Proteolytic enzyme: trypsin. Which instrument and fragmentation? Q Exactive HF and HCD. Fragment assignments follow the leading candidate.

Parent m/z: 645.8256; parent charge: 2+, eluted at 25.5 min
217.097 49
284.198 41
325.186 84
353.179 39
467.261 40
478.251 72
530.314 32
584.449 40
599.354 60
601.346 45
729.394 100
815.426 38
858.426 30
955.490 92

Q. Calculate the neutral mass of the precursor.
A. (m/z − 1.00728) × 2 = 1289.637 Da.

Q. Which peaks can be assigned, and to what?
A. 729.394 is y6 | 955.490 is y8 | 478.251 is y8(2+) | 217.097 is b2-H2O | 601.346 is y5 | 530.314 is y4 | 858.426 is y7

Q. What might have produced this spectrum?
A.
1) FSTPEQAAK(+42.01)NR, probability 0.99

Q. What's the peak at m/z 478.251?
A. The peak at m/z 478.251 is assigned to y8(2+), which represents the last 8 residues (PEQAAKNR), charge 2+.

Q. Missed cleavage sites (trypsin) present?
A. None were missed.

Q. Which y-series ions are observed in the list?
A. y4, y5, y6, y7 and y8.

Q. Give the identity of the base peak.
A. You are looking at y6 at m/z 729.394, which corresponds to the last 6 residues (QAAKNR), charge 1+.